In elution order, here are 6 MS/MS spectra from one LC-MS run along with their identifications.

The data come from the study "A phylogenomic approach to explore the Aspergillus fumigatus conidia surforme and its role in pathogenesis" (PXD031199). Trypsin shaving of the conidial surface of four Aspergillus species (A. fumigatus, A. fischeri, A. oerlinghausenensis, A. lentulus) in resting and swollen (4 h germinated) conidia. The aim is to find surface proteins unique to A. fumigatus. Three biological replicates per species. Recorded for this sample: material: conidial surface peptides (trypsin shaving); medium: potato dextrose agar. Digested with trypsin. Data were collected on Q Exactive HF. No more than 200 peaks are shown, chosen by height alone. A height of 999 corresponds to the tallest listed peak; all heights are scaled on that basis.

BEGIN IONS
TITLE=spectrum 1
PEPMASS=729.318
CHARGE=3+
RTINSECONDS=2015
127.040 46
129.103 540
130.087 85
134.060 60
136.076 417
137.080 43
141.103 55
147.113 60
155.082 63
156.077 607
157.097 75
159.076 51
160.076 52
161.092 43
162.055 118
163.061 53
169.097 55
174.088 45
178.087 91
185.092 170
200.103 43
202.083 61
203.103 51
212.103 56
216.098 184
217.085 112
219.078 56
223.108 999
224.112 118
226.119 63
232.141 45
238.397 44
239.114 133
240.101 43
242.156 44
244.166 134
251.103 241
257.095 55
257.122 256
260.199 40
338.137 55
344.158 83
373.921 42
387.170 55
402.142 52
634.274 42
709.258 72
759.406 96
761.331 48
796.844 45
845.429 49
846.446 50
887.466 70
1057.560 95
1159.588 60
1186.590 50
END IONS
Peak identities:
156.077: y1
257.122: y2
761.331: y13(2+)
796.844: y14(2+)
251.103: b2
338.137: b3
239.114: y2-18
223.108: a2
200.103: internal QA
216.098: internal SQ
344.158: internal SQQ
136.076: imm(Y)
137.080: imm(Y) M+1
224.112: a2 M+1
Match: SYSQQAYDSVRGETDNQTH (0.90)

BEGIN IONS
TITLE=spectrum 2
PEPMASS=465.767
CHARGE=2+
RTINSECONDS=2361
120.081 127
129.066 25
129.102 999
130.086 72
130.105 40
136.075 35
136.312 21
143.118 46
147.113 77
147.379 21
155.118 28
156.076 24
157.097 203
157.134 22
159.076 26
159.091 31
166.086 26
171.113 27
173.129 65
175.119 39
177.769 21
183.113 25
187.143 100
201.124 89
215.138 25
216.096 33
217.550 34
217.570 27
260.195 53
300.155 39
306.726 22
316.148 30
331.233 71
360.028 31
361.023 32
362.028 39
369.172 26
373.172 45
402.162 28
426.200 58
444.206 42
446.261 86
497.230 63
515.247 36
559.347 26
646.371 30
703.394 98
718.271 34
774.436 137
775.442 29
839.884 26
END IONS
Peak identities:
147.113: y1
260.195: y2
331.233: y3
446.261: y4
559.347: y5
646.371: y6
703.394: y7
774.436: y8
157.097: b2
130.086: y1-17
129.102: a2
129.066: internal AG
143.118: internal VA-28
171.113: internal VA
173.129: internal SL-28
183.113: internal SL-18
201.124: internal SL
216.096: internal AGS
300.155: internal LDA
316.148: internal SLD
373.172: internal GSLD
130.105: a2 M+1
775.442: y8 M+1
Match: GVAGSLDAIK (0.99)

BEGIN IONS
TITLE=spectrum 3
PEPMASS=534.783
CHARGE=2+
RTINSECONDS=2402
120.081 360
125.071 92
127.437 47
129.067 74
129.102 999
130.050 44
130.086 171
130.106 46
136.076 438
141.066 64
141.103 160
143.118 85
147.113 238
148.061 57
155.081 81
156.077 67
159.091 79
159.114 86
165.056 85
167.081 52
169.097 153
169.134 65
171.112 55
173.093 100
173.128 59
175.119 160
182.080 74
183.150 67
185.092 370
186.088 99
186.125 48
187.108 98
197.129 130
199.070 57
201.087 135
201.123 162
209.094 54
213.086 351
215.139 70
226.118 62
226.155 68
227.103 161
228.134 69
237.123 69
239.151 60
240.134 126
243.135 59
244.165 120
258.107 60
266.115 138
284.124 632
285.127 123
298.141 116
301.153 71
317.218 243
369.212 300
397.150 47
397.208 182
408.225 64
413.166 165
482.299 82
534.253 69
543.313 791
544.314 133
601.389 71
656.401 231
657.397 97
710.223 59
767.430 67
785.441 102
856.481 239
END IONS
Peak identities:
147.113: y1
317.218: y3
543.313: y5
656.401: y6
785.441: y7
856.481: y8
213.086: b2
284.124: b3
413.166: b4
129.102: y1-18
130.086: y1-17
767.430: y7-18
266.115: b3-18
185.092: a2
298.141: internal PAE
397.208: internal LPEG
130.106: y1-18 M+1
285.127: b3 M+1
544.314: y5 M+1
Match: DPAELPEGIK (0.99)

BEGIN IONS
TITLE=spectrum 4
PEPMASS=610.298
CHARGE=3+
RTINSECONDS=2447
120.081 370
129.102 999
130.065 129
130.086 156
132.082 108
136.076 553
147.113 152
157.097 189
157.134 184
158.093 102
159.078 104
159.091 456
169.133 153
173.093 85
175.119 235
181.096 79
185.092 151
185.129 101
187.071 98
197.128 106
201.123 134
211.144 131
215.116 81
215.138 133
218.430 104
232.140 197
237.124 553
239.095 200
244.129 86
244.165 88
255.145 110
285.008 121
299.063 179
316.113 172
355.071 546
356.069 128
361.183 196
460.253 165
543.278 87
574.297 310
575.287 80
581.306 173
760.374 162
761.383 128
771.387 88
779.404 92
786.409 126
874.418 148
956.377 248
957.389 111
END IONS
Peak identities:
175.119: y1
232.140: y2
361.183: y3
181.096: y3(2+)
460.253: y4
574.297: y5
760.374: y6
874.418: y7
543.278: b5
771.387: b7
158.093: y1-17
215.116: y2-17
211.144: b2-17
316.113: internal DAE
159.091: imm(W)
761.383: y6 M+1
Match: VKDAEVEPSNWNVEGR (0.99)

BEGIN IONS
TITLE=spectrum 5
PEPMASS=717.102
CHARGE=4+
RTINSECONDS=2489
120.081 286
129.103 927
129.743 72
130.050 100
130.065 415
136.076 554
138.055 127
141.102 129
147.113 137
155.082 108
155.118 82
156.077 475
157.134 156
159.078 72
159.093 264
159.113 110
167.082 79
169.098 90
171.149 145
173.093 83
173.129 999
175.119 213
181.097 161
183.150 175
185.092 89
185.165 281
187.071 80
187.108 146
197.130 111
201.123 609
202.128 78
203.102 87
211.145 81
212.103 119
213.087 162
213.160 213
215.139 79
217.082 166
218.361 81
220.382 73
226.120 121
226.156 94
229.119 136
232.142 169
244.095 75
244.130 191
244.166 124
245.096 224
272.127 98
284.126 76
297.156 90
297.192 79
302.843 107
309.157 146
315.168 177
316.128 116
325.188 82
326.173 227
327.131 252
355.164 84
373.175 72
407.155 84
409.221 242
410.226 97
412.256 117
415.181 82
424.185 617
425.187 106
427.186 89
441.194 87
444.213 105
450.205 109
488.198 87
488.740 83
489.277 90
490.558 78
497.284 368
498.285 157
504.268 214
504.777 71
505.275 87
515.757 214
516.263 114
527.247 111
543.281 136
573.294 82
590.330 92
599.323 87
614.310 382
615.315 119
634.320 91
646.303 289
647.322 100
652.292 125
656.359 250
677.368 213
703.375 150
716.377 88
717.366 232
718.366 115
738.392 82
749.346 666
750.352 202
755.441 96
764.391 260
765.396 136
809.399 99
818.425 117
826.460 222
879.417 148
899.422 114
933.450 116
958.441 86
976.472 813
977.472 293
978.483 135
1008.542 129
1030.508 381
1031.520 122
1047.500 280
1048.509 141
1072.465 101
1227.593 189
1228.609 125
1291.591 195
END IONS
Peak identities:
175.119: y1
232.142: y2
181.097: y3(2+)
489.277: y4
590.330: y5
677.368: y6
764.391: y7
879.417: y8
976.472: y9
488.740: y9(2+)
1047.500: y10
1291.591: y12
646.303: y12(2+)
213.160: b2
573.294: y5-17
1227.593: y12-64
809.399: b8-17
185.165: a2
765.396: y7 M+1
977.472: y9 M+1
978.483: y9 M+2
1048.509: y10 M+1
Match: LVQDAEVAPPNDPIDPM[+15.9949]APDSSTKEGR (0.90)

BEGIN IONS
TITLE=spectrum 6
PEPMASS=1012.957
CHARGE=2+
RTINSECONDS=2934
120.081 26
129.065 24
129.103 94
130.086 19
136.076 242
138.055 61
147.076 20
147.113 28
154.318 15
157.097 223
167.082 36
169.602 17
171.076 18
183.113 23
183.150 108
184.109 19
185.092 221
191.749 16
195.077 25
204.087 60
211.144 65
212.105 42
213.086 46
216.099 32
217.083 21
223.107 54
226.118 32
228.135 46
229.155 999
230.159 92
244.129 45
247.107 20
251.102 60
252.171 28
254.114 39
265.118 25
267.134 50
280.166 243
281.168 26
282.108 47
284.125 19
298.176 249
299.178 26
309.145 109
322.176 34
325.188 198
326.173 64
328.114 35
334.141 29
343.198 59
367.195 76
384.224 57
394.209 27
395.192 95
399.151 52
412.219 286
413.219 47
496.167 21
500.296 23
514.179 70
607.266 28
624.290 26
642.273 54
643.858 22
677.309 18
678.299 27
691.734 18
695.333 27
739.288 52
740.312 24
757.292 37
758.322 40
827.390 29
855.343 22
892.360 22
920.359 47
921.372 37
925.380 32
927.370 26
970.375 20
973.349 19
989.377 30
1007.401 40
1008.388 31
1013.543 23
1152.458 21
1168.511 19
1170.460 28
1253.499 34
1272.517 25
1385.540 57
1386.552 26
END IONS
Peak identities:
229.155: y2
343.198: y3
185.092: b2
298.176: b3
412.219: b4
624.290: b6
695.333: b7
925.380: b9
1168.511: b11
211.144: y2-18
325.188: y3-18
326.173: y3-17
677.309: y6-17
167.082: b2-18
280.166: b3-18
394.209: b4-18
395.192: b4-17
607.266: b6-17
678.299: b7-17
157.097: a2
384.224: a4
184.109: internal NP-28
212.105: internal NP
213.086: internal PD
216.099: internal TN
223.107: internal YS-28
228.135: internal LN
244.129: internal DK
247.107: internal YT-18
251.102: internal YS
265.118: internal YT
284.125: internal PDA
399.151: internal PDAD
514.179: internal PDADD
642.273: internal PDADDK
136.076: imm(Y)
230.159: y2 M+1
281.168: b3-18 M+1
299.178: b3 M+1
413.219: b4 M+1
Match: SPLNPDADDKDYSYTNPL (0.99)